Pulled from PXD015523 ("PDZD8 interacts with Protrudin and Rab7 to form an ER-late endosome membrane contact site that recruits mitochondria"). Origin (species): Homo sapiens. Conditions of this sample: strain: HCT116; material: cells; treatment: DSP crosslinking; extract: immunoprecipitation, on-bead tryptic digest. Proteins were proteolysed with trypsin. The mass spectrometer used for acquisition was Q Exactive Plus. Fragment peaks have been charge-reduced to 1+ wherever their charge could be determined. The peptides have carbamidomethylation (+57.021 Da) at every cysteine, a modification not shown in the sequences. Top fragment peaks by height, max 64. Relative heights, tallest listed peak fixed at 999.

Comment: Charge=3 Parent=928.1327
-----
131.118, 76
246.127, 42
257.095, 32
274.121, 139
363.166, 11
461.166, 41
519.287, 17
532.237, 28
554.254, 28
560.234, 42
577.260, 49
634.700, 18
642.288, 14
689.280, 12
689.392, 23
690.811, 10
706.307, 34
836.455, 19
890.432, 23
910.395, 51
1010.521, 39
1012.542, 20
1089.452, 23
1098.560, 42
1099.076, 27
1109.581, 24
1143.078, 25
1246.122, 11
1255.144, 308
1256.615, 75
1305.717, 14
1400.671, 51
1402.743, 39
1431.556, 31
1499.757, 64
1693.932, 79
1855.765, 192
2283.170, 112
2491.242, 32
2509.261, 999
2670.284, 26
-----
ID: LCPESGDSSRPPPPPVVSSFAVSGTVR
Confidence: 99%
Mods: only the fixed ones
Formula: C120H192N34O40S
Monoisotopic mass: 2781.3756 Da
Share of listed intensity explained: 69%
Bond coverage: 14 of 26
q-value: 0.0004
Protein: Peroxisomal ATPase PEX6 (PEX6, Q13608)
Protein's organism: Homo sapiens
Order not fixed by the main ion series: P3-E4, G6-D7, S8-R10, P15-V16, A21-V22, S23-R27
Fragment assignments:
mz,ion
246.13,a2+
274.12,b2+
519.29,y5+
642.29,b12++
689.39,y7+
690.81,b13++
836.46,y8+
890.43,y26+++
1010.52,y10+
1012.54,y20++
1089.45,b10+
1098.56,y22++
1109.58,y11+
1246.12,b25-H2O++
1255.14,y25++
1305.72,y13+
1402.74,y14+
1693.93,y17+
2283.17,y23+
2491.24,y25-H2O+
2509.26,y25+